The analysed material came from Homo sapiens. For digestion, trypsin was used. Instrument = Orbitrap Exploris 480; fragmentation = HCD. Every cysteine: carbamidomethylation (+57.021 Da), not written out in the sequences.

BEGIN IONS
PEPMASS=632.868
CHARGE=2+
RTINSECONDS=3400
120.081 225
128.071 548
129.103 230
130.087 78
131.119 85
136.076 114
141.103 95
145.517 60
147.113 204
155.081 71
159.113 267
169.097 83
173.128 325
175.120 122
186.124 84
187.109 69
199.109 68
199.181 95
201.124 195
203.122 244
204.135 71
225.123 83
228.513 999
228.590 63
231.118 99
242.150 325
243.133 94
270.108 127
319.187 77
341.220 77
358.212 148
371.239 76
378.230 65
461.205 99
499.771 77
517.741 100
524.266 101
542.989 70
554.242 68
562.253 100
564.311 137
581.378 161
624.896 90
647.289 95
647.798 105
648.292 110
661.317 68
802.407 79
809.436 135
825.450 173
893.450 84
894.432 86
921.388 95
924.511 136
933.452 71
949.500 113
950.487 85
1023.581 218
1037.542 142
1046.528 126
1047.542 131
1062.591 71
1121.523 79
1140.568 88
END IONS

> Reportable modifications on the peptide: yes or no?
Yes, it bears deamidation on Q6.

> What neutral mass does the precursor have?
1263.721 Da, calculated as (m/z − 1.00728) × 2.

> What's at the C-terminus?
Arginine (R)

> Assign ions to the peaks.
175.120 = y1, 371.239 = y3, 581.378 = y5, 825.450 = y7, 924.511 = y8, 1023.581 = y9, 242.150 = b2, 341.220 = b3, 225.123 = b2-NH3

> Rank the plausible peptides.
LQVVDQ[Deamidated]PLPVR (98%)

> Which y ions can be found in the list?
y1, y3, y5, y7, y8 and y9.

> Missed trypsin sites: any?
None.